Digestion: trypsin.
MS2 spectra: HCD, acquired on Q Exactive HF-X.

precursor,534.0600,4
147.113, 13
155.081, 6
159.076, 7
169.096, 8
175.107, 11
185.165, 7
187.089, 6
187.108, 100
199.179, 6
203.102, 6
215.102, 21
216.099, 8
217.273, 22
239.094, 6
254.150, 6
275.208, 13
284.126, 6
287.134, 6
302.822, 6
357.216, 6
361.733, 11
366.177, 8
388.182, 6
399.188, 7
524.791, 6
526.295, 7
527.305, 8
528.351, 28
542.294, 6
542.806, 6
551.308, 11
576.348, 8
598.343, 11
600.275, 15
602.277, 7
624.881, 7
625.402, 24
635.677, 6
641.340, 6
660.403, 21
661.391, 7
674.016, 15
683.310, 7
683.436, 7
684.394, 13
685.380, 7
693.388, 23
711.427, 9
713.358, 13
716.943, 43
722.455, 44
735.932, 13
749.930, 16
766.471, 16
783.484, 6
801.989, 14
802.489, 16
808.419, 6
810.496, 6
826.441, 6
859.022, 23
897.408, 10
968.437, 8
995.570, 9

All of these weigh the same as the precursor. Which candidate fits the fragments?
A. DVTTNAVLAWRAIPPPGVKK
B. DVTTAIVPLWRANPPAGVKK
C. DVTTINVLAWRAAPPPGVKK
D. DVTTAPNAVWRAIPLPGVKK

(A)
How many b and y ions does each candidate match? 14 for A, 5 for B, 9 for C and 5 for D.

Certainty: 0.99
Fragment assignments: 147.11: y1, 155.08: internal-PG, 175.11: internal-TT-CO, 187.11: a2, 203.10: internal-TT, 215.10: b2, 216.10: internal-TN, 254.15: internal-PGV, 275.21: y2, 287.13: internal-TNA, 361.73: y7++, 388.18: internal-TTNA, 399.19: b4-H2O, 527.31: internal-LAWR, 528.35: y5, 576.35: internal-PPPGVK, 602.28: b6, 624.88: y11++, 625.40: y6, 641.34: b12-NH3++, 660.40: y12++, 716.94: y13++, 722.46: y7, 766.47: y14++, 801.99: y15++, 802.49: y15++ iso1, 859.02: y16++